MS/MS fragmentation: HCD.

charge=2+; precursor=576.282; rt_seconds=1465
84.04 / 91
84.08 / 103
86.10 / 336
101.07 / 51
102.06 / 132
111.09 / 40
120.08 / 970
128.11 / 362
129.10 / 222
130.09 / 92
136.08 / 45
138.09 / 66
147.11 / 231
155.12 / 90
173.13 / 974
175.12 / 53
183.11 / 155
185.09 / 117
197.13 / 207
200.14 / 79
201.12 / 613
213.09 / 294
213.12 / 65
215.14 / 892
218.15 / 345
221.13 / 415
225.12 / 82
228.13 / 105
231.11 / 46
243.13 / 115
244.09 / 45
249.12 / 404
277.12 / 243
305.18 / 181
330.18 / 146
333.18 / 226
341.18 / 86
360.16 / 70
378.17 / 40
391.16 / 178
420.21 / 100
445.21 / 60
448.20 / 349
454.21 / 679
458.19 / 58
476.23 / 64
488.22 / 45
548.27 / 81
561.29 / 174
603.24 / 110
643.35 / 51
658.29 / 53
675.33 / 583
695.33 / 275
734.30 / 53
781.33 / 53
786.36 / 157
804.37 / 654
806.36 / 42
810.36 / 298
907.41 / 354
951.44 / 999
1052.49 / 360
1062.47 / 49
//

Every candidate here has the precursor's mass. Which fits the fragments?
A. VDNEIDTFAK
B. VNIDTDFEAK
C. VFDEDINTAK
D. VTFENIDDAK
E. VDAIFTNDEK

It's D: VTFENIDDAK.

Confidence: secure
Assignments:
84.04 imm(E-H2O)
84.08 imm(K-NH3)
86.10 imm(L/I)
102.06 imm(E)
120.08 imm(F)
129.10 y1-H2O
130.09 y1-NH3
147.11 y1
173.13 a2
183.11 b2-H2O
200.14 y2-H2O
201.12 b2
218.15 y2
221.13 internal TF-CO
228.13 internal NI
231.11 internal TF-H2O
244.09 internal EN
249.12 internal TF
277.12 internal FE
330.18 b3-H2O
333.18 y3
360.16 internal TFE-H2O
378.17 internal TFE
391.16 internal FEN
448.20 y4
458.19 internal NIDD
476.23 y8^2
561.29 y5
675.33 y6
786.36 y7-H2O
804.37 y7
951.44 y8
1052.49 y9